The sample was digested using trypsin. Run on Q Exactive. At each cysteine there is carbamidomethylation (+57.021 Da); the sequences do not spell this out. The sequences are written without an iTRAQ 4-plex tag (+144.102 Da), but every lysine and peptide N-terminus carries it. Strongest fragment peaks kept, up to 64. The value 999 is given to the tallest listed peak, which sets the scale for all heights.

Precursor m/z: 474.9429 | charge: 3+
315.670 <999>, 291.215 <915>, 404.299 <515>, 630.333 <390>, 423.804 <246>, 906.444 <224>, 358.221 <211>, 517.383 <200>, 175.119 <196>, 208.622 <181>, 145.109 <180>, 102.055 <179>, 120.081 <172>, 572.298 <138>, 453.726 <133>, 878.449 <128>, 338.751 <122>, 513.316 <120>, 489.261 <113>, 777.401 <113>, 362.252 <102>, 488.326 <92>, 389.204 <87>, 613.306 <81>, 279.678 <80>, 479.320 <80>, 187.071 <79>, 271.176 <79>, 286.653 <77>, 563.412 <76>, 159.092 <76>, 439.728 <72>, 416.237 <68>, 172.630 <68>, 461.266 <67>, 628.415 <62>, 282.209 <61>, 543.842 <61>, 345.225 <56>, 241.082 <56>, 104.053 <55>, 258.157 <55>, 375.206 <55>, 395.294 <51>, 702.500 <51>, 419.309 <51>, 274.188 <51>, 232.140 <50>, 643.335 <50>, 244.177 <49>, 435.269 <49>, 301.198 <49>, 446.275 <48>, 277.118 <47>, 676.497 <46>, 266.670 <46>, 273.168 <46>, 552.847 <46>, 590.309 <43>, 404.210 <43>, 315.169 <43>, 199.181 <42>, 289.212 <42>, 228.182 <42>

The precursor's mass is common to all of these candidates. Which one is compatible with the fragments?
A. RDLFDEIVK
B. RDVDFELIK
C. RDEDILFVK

Final answer: B, RDVDFELIK. b and y ions matched to peaks: 3 for A, 12 for B and 3 for C.

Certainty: 99%
Labelled peaks: y1 (291.22); y2 (404.30); y3 (517.38); b2 (416.24); b2^2 (208.62); b3^2 (258.16); b4 (630.33); b4^2 (315.67); b5 (777.40); b5^2 (389.20); b6 (906.44); b6^2 (453.73); y1-NH3 (274.19); y4-H2O (628.42); b4-NH3 (613.31); a6 (878.45); int. FE (277.12); imm. E (102.06); imm. F (120.08); tag ion (145.11)